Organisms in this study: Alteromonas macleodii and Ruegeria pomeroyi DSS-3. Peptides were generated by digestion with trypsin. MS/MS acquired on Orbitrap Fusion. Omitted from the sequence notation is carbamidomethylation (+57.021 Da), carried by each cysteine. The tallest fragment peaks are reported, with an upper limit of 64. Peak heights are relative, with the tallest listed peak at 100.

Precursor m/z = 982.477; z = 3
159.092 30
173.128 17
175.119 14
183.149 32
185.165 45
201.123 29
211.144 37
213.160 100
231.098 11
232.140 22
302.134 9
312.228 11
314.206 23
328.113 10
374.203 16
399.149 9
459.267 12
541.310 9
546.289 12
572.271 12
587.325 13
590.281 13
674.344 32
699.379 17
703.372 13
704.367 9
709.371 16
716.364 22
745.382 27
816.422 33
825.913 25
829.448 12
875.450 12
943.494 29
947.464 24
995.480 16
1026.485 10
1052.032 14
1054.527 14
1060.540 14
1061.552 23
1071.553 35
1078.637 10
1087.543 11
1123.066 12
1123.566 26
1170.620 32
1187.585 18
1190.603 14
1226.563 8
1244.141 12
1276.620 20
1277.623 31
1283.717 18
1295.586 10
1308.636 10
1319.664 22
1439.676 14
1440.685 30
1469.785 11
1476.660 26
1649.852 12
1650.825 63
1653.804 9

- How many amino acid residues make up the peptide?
  Length: 26 residues.

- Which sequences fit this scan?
  GRVEVSAPDDAESYWLVQNLEQNLGR
Match probability: 90%

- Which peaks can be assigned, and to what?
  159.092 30 imm. W
173.128 17 unknown
175.119 14 y1
183.149 32 unknown
185.165 45 unknown
201.123 29 unknown
211.144 37 unknown
213.160 100 unknown
231.098 11 unknown
232.140 22 y2
302.134 9 unknown
312.228 11 unknown
314.206 23 unknown
328.113 10 int(PDD)
374.203 16 unknown
399.149 9 int(APDD)
459.267 12 y4
541.310 9 b5
546.289 12 unknown
572.271 12 unknown
587.325 13 y5
590.281 13 unknown
674.344 32 unknown
699.379 17 b7
703.372 13 unknown
704.367 9 unknown
709.371 16 unknown
716.364 22 y6
745.382 27 unknown
816.422 33 unknown
825.913 25 unknown
829.448 12 y7
875.450 12 unknown
943.494 29 y8
947.464 24 unknown
995.480 16 unknown
1026.485 10 b10
1052.032 14 unknown
1054.527 14 y9-NH3
1060.540 14 unknown
1061.552 23 unknown
1071.553 35 y9
1078.637 10 unknown
1087.543 11 unknown
1123.066 12 unknown
1123.566 26 unknown
1170.620 32 y10
1187.585 18 unknown
1190.603 14 unknown
1226.563 8 b12
1244.141 12 unknown
1276.620 20 unknown
1277.623 31 unknown
1283.717 18 unknown
1295.586 10 b13-H2O
1308.636 10 unknown
1319.664 22 unknown
1439.676 14 unknown
1440.685 30 unknown
1469.785 11 y12
1476.660 26 b14
1649.852 12 unknown
1650.825 63 unknown
1653.804 9 unknown
Probably mixed in: IVVPLYSELMAAGAGDNIK, charge 2, m/z 981.02; its peaks: 213.16 b2; 312.23 b3; 546.29 y5; 674.34 y7; 745.38 y8; 816.42 y9; 947.46 y10; 1060.54 y11; 1276.62 y13; 1439.68 y14